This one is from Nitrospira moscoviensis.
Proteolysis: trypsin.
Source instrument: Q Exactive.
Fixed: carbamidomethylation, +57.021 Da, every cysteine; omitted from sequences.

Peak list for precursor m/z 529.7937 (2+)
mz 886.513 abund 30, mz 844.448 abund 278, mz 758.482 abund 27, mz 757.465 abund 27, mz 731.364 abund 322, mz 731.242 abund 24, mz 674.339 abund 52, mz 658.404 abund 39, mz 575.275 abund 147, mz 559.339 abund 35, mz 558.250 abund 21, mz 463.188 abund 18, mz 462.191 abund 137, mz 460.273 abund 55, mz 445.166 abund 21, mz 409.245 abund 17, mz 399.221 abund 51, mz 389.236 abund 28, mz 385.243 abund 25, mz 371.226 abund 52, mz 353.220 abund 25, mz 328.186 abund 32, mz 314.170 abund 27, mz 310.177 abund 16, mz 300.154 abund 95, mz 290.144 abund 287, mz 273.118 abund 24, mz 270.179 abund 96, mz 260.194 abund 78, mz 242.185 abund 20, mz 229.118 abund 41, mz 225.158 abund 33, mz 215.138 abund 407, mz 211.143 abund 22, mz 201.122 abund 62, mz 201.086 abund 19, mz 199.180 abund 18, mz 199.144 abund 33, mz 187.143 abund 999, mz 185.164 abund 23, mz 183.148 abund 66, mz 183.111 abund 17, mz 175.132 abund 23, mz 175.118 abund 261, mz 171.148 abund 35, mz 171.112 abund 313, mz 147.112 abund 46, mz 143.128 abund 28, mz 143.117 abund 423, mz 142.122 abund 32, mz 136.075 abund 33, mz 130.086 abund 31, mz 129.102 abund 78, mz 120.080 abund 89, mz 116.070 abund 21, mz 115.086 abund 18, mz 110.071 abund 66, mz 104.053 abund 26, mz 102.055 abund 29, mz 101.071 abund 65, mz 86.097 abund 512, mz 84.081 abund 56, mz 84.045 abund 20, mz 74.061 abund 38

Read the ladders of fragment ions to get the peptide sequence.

Precursor m/z 529.7937 at 2+ works out to 1057.573 Da neutral mass.

From a start of water plus a proton (19.018), the y ions read from the C-terminal end:
y1 175.118: +156.100 = R
y2 290.144: +115.026 = D
y4 462.191: +172.047 = perhaps D + G (order unknown)
y5 575.275: +113.084 = L/I
y6 674.339: +99.064 = V
y7 731.364: +57.025 = G
y8 844.448: +113.084 = L/I
How far from the last y ion to MH+? 214.13 = perhaps L/I + T (order unknown)

b ions, from the N-terminus, starting at a proton (1.007):
b2 215.138: +214.131 = perhaps L/I + T (order unknown)
b4 385.243: +170.105 = perhaps A + V, or G + L/I (order unknown)

From these steps alone: [gap 214.131]LGVL[gap 172.047]DR. Any L could be I.

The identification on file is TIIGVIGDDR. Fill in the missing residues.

Gap 214.131 -> TI (214.132)
Gap 172.047 -> GD (172.048)
Calculated mass 1057.577 Da; observed 1057.573 Da.

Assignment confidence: 0.99
Peak labels:
a1+: 74.061
immonium L/I: 86.097
y1+: 175.118
a2+: 187.143
b2+: 215.138
internal IGV: 270.179
y2-NH3+: 273.118
y2+: 290.144
b4+: 385.243
y4-NH3+: 445.166
y4+: 462.191
y5-NH3+: 558.250
y5+: 575.275
y6+: 674.339
y7+: 731.364
y8+: 844.448
Further peaks fit a co-eluting peptide: AVEVVVAELK, charge 2, m/z 528.82; its peaks: y1+ 147.112, b2+ 171.112, y2+ 260.194, b3+ 300.154, y3+ 389.236, b4+ 399.221, y4+ 460.273, y5+ 559.339